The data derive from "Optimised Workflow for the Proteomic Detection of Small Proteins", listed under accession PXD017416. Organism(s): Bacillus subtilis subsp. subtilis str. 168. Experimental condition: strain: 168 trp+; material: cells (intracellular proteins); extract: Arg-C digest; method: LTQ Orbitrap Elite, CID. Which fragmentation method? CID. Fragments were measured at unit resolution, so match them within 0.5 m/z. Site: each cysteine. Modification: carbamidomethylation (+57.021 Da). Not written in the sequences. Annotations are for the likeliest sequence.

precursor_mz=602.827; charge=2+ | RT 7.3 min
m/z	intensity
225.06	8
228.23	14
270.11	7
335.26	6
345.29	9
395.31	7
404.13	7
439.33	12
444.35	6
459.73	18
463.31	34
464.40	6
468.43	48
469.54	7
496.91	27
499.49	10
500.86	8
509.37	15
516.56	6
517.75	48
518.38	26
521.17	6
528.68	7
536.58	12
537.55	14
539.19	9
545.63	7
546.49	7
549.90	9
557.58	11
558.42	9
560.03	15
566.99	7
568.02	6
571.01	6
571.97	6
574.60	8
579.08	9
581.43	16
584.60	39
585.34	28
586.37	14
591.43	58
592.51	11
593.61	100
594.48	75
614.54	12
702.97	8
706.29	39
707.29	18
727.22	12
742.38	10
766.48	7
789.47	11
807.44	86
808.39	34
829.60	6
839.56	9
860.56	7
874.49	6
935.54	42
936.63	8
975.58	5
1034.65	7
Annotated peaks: 335.26 (y2), 463.31 (y3), 591.43 (y4), 706.29 (y5), 807.44 (y6), 935.54 (y7), 468.43 (y7^2+), 1034.65 (y8), 517.75 (y8^2+), 574.60 (y9^2+), 270.11 (b3), 499.49 (b5), 614.54 (b6), 742.38 (b7), 789.47 (y6-18), 593.61 (precursor-18^2+), 464.40 (y3 M+1), 592.51 (y4 M+1), 707.29 (y5 M+1), 808.39 (y6 M+1), 936.63 (y7 M+1)
Sequences that fit: {"GIVKTDKQCR": "near certain, 99%"}
Mods: only the fixed ones; Theoretical neutral mass: 1203.6394 Da; Backbone bonds with an ion: 8 of 9; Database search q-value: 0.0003; Protein match: Dihydrolipoyl dehydrogenase (pdhD, P21880); Organism: Bacillus subtilis; Precursor neutral mass: 1203.639 Da; Order taken from the database: C9-R10